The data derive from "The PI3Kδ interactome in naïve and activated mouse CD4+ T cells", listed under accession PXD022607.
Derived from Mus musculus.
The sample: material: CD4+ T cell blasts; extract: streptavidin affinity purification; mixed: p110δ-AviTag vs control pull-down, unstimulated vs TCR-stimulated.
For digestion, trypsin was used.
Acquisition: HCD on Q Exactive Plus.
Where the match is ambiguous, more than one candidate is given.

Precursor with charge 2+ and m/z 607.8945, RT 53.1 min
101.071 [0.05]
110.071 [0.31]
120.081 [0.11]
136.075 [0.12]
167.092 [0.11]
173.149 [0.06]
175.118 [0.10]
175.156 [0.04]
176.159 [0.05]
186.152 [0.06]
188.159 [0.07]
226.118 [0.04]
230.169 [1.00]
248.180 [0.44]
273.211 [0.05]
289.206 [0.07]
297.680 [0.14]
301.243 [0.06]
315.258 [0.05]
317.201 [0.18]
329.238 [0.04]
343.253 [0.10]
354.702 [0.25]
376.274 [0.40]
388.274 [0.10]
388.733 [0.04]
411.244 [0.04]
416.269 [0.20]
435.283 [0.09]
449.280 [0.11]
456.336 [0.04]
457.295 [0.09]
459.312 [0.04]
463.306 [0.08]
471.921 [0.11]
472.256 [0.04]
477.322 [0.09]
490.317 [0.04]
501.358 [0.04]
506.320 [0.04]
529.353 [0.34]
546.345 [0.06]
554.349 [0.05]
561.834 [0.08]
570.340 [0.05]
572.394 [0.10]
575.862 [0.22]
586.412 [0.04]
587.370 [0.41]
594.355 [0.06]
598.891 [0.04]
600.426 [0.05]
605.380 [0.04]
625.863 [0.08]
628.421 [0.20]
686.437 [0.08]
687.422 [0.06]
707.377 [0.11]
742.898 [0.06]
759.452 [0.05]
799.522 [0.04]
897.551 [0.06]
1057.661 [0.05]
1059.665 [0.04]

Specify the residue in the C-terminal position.
Lysine (K)

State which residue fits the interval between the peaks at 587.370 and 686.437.
Taking the difference yields 99.067, in agreement with valine (V), residue mass 99.068.

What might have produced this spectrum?
(tmt)-SVLVPNK(tmt)
P(correct): 0.99
Could also be: none close

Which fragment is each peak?
230.169 whole tag, 587.370 y3, 376.274 y1, 529.353 b3, 628.421 b4, 416.269 b2, 317.201 b1, 388.274 a2, 686.437 y4, 289.206 a1, 600.426 a4, 570.340 y3-NH3, 799.522 y5, 501.358 a3, 598.891 precursor-H2O^2, 490.317 y2

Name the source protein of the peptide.
Protein ELYS (Ahctf1, Q8CJF7), residues 2007 to 2013.

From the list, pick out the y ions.
y1, y2, y3, y4 and y5.